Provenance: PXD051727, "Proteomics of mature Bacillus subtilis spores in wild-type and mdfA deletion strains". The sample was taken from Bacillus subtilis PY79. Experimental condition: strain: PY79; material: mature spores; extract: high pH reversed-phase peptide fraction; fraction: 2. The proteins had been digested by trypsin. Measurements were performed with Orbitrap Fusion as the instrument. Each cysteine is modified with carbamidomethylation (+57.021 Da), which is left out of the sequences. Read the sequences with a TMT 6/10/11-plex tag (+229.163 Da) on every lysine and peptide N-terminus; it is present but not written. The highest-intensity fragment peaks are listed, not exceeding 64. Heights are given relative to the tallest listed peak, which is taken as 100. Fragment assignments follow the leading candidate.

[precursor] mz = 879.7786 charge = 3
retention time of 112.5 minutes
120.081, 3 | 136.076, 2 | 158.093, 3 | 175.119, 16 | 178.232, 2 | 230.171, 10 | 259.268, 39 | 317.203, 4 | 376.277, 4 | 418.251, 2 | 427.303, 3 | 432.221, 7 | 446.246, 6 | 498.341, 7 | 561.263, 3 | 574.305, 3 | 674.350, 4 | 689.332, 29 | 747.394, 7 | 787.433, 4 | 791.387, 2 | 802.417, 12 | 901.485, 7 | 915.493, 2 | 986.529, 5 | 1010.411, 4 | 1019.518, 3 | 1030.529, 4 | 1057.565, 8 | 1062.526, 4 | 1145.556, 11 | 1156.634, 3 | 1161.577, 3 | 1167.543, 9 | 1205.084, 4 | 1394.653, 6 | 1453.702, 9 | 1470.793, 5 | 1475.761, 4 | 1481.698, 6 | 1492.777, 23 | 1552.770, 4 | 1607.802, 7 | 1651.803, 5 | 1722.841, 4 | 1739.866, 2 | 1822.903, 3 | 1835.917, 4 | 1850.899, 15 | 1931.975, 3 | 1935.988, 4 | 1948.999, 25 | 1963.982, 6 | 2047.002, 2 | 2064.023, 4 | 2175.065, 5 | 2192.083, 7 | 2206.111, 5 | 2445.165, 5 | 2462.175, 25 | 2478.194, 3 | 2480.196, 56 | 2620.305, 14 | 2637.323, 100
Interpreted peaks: y1+ 175.119; y3+ 432.221; y4+ 561.263; y5+ 674.350; y6+ 787.433; y7+ 915.493; y8+ 986.529; y9+ 1057.565; y10+ 1156.634; y13+ 1470.793; y14+ 1607.802; y16+ 1835.917; y17+ 1948.999; y18+ 2064.023; y19+ 2192.083; b1+ 317.203; b2+ 446.246; b3+ 574.305; b4+ 689.332; b5+ 802.417; b6+ 901.485; b7+ 1030.529; b8+ 1167.543; b10+ 1394.653; b11+ 1481.698; b13+ 1651.803; b14+ 1722.841; b15+ 1850.899; b16+ 1963.982; b18+ 2206.111; y1-NH3+ 158.093; y17-NH3+ 1931.975; y18-NH3+ 2047.002; y19-NH3+ 2175.065; a2+ 418.251; a11+ 1453.702; a15+ 1822.903; a16+ 1935.988; p+ 2637.323; whole tag 230.171
Assignment: SEQDIVEDLNSVAAQLIEQER with a sodium ion in place of a proton (+21.982 Da); the site is not settled
P(correct): 90%
Protein: Protein-arginine kinase (mcsB, P37570)
Protein positions: 232-252
Organism: Bacillus subtilis
Measured neutral mass: 2636.314 Da